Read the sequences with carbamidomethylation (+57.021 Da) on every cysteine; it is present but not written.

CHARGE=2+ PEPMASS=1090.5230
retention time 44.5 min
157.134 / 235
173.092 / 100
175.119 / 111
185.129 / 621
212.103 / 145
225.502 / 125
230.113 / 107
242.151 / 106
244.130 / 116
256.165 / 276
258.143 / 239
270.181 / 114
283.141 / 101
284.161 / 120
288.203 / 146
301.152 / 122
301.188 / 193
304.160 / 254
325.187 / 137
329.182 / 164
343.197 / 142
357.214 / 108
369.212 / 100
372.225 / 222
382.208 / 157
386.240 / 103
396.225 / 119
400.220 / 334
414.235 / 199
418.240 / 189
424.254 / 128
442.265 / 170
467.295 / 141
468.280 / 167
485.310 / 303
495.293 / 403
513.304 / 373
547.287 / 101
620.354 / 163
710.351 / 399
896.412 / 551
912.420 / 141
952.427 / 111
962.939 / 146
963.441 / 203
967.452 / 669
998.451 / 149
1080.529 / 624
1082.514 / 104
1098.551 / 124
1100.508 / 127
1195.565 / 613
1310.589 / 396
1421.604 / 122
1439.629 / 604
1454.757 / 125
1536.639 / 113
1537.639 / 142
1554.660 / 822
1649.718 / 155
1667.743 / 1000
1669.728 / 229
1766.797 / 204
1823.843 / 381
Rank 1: LAATGVLDEDDIAGEYERDK
Confidence in the match: 99%
PTMs: none
Theoretical neutral mass: 2179.0281 Da
Error: +1.5 ppm
Cleavages seen: 15 of 19
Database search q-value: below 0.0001
Neutral mass: 2179.031 Da
Residues whose order the peaks leave open: L1-A2, G14-E15, R18-K20
Peak labels: y14 1667.743 | y13 1554.660 | y8 967.452 | y9 1080.529 | b2 185.129 | y10 1195.565 | y12 1439.629 | y7 896.412 | b6-H2O 495.293 | y5 710.351 | y11 1310.589 | y16 1823.843 | b6 513.304 | a6 485.310 | b3 256.165 | internal-TGV 258.143 | a2 157.134 | y15 1766.797 | y17(2+) iso1 963.441 | b5 414.235 | y3 418.240 | internal-ATGV 329.182 | y14-H2O 1649.718 | y18(2+) 998.451 | y17(2+) 962.939 | internal-ATG-H2O 212.103 | y13-NH3 1537.639 | y16(2+) 912.420 | b11 1100.508 | y12-H2O 1421.604 | internal-AATG 301.152 | b5-H2O 396.225 | y2-H2O 244.130 | internal-GVL 270.181 | y13-H2O 1536.639 | b4 357.214 | internal-ATG 230.113 | internal-IAG 242.151 | b11-H2O 1082.514 | a5 386.240 | y4 547.287 | internal-AT 173.092

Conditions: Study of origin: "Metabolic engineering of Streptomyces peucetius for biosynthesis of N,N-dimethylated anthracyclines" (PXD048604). Sample origin: Streptomyces peucetius subsp. caesius. Digestion enzyme: trypsin. For these measurements the instrument was Q Exactive HF and fragmentation was done by HCD.